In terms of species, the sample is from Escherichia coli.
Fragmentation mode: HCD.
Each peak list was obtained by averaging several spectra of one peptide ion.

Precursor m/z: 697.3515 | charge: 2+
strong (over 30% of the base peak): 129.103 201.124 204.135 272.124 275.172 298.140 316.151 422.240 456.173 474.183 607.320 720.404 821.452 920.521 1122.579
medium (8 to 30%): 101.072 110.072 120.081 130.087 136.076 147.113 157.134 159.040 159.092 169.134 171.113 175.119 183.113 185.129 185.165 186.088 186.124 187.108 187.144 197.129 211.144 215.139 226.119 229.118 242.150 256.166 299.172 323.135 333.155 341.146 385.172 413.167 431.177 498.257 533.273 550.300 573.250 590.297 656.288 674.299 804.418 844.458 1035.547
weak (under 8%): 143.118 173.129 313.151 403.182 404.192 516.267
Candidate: (carb)-DLSDVTLGQFAGK [99%]
Calculated monoisotopic mass: 1392.6885 Da
Peaks accounted for: 147.11: y_1; 204.14: y_2; 275.17: y_3; 422.24: y_4; 550.30: y_5; 607.32: y_6; 720.40: y_7; 821.45: y_8; 920.52: y_9; 1035.55: y_10; 1122.58: y_11; 159.04: b_1; 272.12: b_2; 474.18: b_4; 573.25: b_5; 674.30: b_6; 129.10: y_1-H2O; 130.09: y_1-NH3; 186.12: y_2-H2O; 187.11: y_2-NH3; 533.27: y_5-NH3; 590.30: y_6-NH3; 804.42: y_8-NH3; 341.15: b_3-H2O; 456.17: b_4-H2O; 656.29: b_6-H2O; 143.12: int(LG-CO); 171.11: int(LG); 173.13: int(LS-CO); 183.11: int(LS-H2O); 186.09: int(GQ); 187.14: int(TL-CO); 197.13: int(TL-H2O); 201.12: int(LS); 215.14: int(TL); 298.14: int(LSD-H2O); 299.17: int(LGQ); 316.15: int(LSD); 333.16: int(GQF); 403.18: int(SDVT); 404.19: int(GQFA); 101.07: imm. Q; 120.08: imm. F